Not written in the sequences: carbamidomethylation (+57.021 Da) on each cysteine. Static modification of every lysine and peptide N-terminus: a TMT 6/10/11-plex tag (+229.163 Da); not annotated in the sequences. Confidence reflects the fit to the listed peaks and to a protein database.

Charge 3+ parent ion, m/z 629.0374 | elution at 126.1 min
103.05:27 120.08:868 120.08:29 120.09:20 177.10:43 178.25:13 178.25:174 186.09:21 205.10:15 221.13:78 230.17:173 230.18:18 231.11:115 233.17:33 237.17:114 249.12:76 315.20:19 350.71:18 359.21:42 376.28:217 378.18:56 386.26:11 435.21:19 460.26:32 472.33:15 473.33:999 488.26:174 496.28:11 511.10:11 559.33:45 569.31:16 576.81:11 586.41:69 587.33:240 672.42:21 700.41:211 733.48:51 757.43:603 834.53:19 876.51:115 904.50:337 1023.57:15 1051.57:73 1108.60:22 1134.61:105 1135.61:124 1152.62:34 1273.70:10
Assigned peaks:
* 376.28 = y1+
* 473.33 = y2+
* 237.17 = y2++
* 586.41 = y3+
* 733.48 = y4+
* 834.53 = y5+
* 359.21 = b1+
* 488.26 = b2+
* 587.33 = b3+
* 700.41 = b4+
* 757.43 = b5+
* 904.50 = b6+
* 1051.57 = b7+
* 1152.62 = b8+
* 569.31 = b3-H2O+
* 1134.61 = b8-H2O+
* 460.26 = a2+
* 559.33 = a3+
* 672.42 = a4+
* 876.51 = a6+
* 1023.57 = a7+
* 177.10 = internal GF-CO
* 205.10 = internal GF
* 221.13 = internal FT-CO
* 231.11 = internal FT-H2O
* 249.12 = internal FT
* 120.08 = immonium F
* 230.17 = tag ion
* 1135.61 = b8-H2O+ isotope
Best match: EEVLGFFTFLPK, probability 99%
Elemental formula: C87[13C]8H143N15[15N]2O22; Error: +5.4 ppm; Explained intensity: 90%; Bonds covered: 11 of 11; Protein match: PilT protein domain protein (Dhaf_0393, B8G1T7); Species: Desulfitobacterium hafniense; Neutral mass: 1884.090 Da; Order not fixed by the main ion series: none

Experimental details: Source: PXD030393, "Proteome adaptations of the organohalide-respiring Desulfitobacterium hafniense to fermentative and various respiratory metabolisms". Material from Desulfitobacterium hafniense DCB-2 was analysed. Sample details: strain: DCB-2; material: cells; extract: OFF-Gel peptide fraction; fraction: 02. Enzyme: trypsin. Acquired on Orbitrap Fusion Lumos with HCD.